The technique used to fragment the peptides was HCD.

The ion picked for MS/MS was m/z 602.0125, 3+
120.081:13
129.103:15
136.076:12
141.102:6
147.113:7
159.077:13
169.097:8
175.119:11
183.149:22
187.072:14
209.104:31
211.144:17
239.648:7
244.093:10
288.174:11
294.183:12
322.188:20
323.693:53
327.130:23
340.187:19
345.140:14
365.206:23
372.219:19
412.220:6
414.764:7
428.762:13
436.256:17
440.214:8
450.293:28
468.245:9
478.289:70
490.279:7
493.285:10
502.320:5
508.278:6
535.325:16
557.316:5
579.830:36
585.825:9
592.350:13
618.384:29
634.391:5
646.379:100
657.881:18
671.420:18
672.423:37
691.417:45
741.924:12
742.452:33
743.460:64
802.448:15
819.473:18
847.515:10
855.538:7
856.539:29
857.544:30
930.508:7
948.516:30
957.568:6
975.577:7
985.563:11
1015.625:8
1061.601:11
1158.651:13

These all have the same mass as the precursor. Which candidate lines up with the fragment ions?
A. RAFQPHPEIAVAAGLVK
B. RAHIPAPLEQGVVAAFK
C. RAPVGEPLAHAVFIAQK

B

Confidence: 99%
Marked peaks: 120.081: imm. F, 129.103: y(1)-H2O, 141.102: int. PA-CO, 147.113: y(1), 169.097: int. PA, 183.149: int. IP-CO, 209.104: int. AH, 211.144: int. IP, 239.648: b(4)++, 288.174: b(5)++, 294.183: y(2), 322.188: int. AHI, 323.693: b(6)++, 340.187: int. PLE, 365.206: b(3), 372.219: b(7)++, 428.762: b(8)++, 436.256: y(4), 450.293: a(4), 468.245: int. PLEQ, 478.289: b(4), 493.285: b(9)++, 508.278: int. PAPLE, 535.325: y(5), 557.316: b(10)++, 579.830: y(11)++, 585.825: b(11)++, 618.384: a(6), 634.391: y(6), 646.379: b(6), 691.417: y(7), 802.448: y(8)-NH3, 819.473: y(8), 930.508: y(9)-H2O, 948.516: y(9), 957.568: a(9), 985.563: b(9), 1061.601: y(10), 1158.651: y(11)